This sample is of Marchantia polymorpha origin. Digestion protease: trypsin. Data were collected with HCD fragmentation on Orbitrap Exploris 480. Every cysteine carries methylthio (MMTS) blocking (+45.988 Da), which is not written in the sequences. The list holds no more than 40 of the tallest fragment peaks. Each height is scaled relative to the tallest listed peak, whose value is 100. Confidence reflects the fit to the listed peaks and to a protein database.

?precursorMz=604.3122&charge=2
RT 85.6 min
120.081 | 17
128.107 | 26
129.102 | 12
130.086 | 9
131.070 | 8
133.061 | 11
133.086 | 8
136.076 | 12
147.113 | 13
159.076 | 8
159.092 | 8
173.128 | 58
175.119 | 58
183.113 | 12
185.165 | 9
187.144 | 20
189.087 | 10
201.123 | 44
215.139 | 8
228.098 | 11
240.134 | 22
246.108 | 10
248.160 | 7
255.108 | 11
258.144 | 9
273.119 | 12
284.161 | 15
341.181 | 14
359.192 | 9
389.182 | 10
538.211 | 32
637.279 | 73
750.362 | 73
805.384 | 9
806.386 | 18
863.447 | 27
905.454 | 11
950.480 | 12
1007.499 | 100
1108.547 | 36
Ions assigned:
mz,ion
175.119,y_1
538.211,y_4
637.279,y_5
750.362,y_6
863.447,y_7
950.480,y_8
1007.499,y_9
1108.547,y_10
201.123,b_2
258.144,b_3
273.119,y_2-NH3
183.113,b_2-H2O
240.134,b_3-H2O
173.128,a_2
159.076,int(TG)
228.098,int(TGS-H2O)
246.108,int(TGS)
359.192,int(TGSL)
Top candidate: VTGSLIVCVDR, 99%
Modifications: only the fixed ones
Theoretical neutral mass: 1206.6101 Da
Mass error: -0.2 ppm
Cleavages seen: 8 of 10
Stretches of unproven order: C8-D10